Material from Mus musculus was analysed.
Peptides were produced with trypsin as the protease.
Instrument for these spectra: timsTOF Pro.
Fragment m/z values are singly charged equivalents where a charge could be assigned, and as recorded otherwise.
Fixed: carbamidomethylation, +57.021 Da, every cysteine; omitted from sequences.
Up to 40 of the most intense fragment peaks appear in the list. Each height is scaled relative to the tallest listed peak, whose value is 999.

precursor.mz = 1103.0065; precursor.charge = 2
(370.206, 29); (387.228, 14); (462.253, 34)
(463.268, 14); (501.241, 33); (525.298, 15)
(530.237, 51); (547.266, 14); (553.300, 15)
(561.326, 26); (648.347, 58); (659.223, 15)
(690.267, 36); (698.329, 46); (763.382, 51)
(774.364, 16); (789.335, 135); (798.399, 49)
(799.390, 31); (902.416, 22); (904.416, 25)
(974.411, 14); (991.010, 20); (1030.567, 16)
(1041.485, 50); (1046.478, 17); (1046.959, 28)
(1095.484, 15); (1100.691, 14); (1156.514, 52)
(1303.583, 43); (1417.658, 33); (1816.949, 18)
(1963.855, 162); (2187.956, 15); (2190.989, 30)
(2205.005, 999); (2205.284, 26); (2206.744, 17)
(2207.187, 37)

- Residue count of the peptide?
  A total of 18 residues.

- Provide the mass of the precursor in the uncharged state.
  2203.998 Da. Working: subtract the proton mass 1.00728 from the m/z, then multiply by 2.

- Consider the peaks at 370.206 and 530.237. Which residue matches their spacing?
  Observed difference: 160.031. Matching residue: cysteine (C) with carbamidomethylation. Residue mass: 160.031.

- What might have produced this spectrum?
  LQQCCVLFDFMDSVSDLK 99%

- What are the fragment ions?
  462.253  y4
561.326  y5
648.347  y6
763.382  y7
1041.485  y9
1156.514  y10
1303.583  y11
1963.855  y16
370.206  b3
530.237  b4
690.267  b5
789.335  b6
902.416  b7
2205.005  p